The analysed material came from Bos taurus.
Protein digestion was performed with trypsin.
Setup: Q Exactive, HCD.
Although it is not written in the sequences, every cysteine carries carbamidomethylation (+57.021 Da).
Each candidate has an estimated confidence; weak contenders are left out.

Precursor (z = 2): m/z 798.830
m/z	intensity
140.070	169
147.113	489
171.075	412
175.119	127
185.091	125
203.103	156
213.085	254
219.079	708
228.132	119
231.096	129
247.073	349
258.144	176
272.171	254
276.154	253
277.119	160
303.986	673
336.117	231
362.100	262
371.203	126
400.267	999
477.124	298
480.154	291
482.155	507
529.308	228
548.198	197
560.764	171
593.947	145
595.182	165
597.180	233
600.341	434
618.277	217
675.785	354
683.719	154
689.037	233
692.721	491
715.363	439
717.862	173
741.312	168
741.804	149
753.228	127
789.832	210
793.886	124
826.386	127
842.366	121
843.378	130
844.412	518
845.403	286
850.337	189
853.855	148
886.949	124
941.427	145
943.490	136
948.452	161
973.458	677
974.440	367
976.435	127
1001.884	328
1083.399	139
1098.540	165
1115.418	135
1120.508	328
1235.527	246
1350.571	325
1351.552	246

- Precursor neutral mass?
  In daltons, 1595.645, from (m/z − 1.00728) × 2.

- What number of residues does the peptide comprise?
  Length: 13 residues.

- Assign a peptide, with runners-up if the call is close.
  1) DMDDFEEDAEPRK [99%]

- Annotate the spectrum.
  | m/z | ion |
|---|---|
| 147.113 | y1 |
| 219.079 | a2 |
| 247.073 | b2 |
| 277.119 | int FE |
| 362.100 | b3 |
| 400.267 | y3 |
| 477.124 | b4 |
| 529.308 | y4 |
| 560.764 | y9++ |
| 600.341 | y5 |
| 618.277 | y10++ |
| 675.785 | y11++ |
| 715.363 | y6 |
| 741.312 | y12++ |
| 753.228 | b6 |
| 789.832 | parent-H2O++ |
| 826.386 | y7-H2O |
| 844.412 | y7 |
| 973.458 | y8 |
| 1120.508 | y9 |
| 1235.527 | y10 |
| 1350.571 | y11 |